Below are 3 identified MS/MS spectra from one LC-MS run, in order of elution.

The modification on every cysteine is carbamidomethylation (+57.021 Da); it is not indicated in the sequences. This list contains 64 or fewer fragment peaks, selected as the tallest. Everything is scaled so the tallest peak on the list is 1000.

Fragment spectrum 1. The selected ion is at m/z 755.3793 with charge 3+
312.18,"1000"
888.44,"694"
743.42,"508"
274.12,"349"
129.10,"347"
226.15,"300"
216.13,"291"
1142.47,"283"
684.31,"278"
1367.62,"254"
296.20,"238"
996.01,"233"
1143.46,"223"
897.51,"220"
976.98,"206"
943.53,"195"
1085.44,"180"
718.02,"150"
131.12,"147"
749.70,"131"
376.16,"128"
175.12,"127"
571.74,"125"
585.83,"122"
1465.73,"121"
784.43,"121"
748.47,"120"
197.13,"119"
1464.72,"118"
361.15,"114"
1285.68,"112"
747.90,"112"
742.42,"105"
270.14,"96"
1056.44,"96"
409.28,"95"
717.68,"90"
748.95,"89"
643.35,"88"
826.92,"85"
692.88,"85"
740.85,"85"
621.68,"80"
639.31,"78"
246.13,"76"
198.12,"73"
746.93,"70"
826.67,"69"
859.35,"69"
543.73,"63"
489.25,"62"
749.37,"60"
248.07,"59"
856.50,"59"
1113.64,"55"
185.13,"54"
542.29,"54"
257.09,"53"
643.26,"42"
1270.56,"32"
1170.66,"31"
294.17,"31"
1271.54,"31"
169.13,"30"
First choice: ICSKPVVLPKGPESESEDHR [99%]
Theoretical neutral mass: 2263.1267 Da | Measured neutral mass: 2263.116 Da
Peaks accounted for: 175.12 y1, 312.18 y2, 859.35 y7, 1085.44 y9, 1142.47 y10, 571.74 y10 2+, 1270.56 y11, 1367.62 y12, 684.31 y12 2+, 740.85 y13 2+, 888.44 y16 2+, 996.01 y18 2+, 717.68 y19 3+, 274.12 b2, 361.15 b3, 489.25 b4, 784.43 b7, 897.51 b8, 976.98 b18 2+, 294.17 y2-H2O, 246.13 a2, 749.37 p-H2O 3+, 749.70 p-NH3 3+, 169.13 internal PV-CO, 197.13 internal PV, 198.12 internal SK-H2O, 216.13 internal SK, 226.15 internal KP, 248.07 internal CS, 296.20 internal PVV, 376.16 internal CSK, 409.28 internal PVVL, 718.02 y19 3+ 13C

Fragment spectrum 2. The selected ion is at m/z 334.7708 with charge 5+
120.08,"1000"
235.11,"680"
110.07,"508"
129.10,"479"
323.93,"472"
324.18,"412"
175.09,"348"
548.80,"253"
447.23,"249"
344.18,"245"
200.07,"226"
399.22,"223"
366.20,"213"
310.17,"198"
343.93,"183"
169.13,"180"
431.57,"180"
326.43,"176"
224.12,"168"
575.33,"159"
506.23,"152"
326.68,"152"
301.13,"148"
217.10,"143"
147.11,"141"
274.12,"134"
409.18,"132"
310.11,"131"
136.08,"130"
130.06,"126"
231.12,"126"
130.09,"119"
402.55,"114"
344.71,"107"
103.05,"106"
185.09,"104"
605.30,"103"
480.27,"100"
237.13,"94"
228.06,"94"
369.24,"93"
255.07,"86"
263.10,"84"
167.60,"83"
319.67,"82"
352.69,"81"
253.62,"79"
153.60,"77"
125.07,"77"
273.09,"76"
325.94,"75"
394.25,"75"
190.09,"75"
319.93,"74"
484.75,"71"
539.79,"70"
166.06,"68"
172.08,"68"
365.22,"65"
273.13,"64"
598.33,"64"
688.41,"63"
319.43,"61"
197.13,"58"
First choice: DFDPVHGDVIKHYK [99%]
Theoretical neutral mass: 1668.8260 Da | Measured neutral mass: 1668.818 Da
Peaks accounted for: 147.11 y1, 310.17 y2, 447.23 y3, 224.12 y3 2+, 575.33 y4, 688.41 y5, 344.71 y5 2+, 480.27 y8 2+, 548.80 y9 2+, 366.20 y9 3+, 598.33 y10 2+, 399.22 y10 3+, 431.57 y11 3+, 263.10 b2, 129.10 y1-H2O, 130.09 y1-NH3, 539.79 y9-H2O 2+, 235.11 a2, 169.13 internal PV-CO, 197.13 internal PV, 237.13 internal VH, 273.13 internal HY-CO, 301.13 internal HY, 310.11 internal HGD, 409.18 internal VHGD, 506.23 internal PVHGD, 605.30 internal PVHGDV, 110.07 imm H, 120.08 imm F, 136.08 imm Y

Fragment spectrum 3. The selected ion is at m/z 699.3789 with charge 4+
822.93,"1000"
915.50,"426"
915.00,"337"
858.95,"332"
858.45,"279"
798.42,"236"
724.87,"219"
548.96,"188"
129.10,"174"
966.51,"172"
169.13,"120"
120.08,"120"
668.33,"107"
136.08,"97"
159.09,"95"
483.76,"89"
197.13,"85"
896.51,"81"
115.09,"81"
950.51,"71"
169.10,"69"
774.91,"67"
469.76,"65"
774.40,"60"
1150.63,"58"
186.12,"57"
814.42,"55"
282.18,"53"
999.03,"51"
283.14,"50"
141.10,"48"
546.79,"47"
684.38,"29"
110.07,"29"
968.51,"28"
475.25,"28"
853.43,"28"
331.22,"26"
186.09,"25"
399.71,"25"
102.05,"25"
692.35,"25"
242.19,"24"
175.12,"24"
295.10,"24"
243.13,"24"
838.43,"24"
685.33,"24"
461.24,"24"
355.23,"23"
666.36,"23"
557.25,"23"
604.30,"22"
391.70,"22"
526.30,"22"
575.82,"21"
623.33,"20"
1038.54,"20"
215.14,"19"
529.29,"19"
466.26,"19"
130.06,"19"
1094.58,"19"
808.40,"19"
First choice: LKWAGGANPALAPVLQDFEATIAERR [99%]
Theoretical neutral mass: 2793.4926 Da | Measured neutral mass: 2793.486 Da
Peaks accounted for: 175.12 y1, 331.22 y2, 546.79 y9 2+, 604.30 y10 2+, 668.33 y11 2+, 724.87 y12 2+, 774.40 y13 2+, 822.93 y14 2+, 548.96 y14 3+, 858.45 y15 2+, 915.00 y16 2+, 950.51 y17 2+, 999.03 y18 2+, 666.36 y18 3+, 242.19 b2, 684.38 b7, 798.42 b8, 399.71 b8 2+, 966.51 b10, 483.76 b10 2+, 1150.63 b12, 575.82 b12 2+, 814.42 y14-NH3 2+, 475.25 b10-NH3 2+, 141.10 internal PA-CO, 169.10 internal PA, 169.13 internal PV-CO, 186.09 internal AN, 197.13 internal PV, 215.14 internal TI, 282.18 internal PAL, 283.14 internal ANP, 102.05 imm E, 120.08 imm F, 159.09 imm W, 774.91 y13 2+ 13C, 858.95 y15 2+ 13C, 915.50 y16 2+ 13C

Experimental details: Material from Homo sapiens was analysed. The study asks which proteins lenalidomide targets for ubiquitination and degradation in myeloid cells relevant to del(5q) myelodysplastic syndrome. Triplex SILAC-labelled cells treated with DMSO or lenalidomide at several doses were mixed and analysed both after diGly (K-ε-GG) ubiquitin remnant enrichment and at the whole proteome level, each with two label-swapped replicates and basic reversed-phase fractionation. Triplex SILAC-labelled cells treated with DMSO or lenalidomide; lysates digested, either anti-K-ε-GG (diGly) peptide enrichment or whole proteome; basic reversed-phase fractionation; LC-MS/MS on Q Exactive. Conditions of this sample: extract: whole proteome; method: triplex SILAC (light/medium/heavy), basic reversed-phase fractionation, Q Exactive; silac mix: light lenalidomide 1 uM, medium lenalidomide 10 uM, heavy DMSO; fraction: 23. The proteins were cleaved with trypsin. Fragmentation type: HCD.